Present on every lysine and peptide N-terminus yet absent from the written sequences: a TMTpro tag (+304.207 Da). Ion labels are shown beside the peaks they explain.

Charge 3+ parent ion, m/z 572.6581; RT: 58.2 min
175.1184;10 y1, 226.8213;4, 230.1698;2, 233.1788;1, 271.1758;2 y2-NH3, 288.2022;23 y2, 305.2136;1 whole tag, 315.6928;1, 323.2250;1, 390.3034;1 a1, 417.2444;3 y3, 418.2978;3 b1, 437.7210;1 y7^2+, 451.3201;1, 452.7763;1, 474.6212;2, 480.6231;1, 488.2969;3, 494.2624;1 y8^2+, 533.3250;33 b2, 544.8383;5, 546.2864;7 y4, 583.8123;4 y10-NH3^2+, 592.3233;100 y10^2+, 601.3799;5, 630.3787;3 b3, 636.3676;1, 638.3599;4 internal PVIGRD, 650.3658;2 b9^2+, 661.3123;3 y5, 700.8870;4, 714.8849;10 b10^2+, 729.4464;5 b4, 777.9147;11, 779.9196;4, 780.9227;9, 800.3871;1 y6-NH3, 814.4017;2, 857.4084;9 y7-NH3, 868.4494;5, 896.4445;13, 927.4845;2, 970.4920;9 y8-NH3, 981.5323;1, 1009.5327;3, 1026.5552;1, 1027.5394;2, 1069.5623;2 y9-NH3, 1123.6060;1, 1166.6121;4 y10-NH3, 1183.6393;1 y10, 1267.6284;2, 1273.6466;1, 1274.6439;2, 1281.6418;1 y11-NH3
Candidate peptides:
#1 LDPVIGRDEEIR: confident
Modifications: only the fixed ones; Molecular formula: C68[13C]7H127N19[15N]2O24; Precursor mass error: -0.8 ppm; Intensity explained: 73%; Cleavages seen: 10 of 11; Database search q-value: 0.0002; Neutral mass: 1714.952 Da; Order not shown by the fragments: G6-R7

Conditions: Digestion: trypsin. Instrument: Orbitrap Fusion Lumos.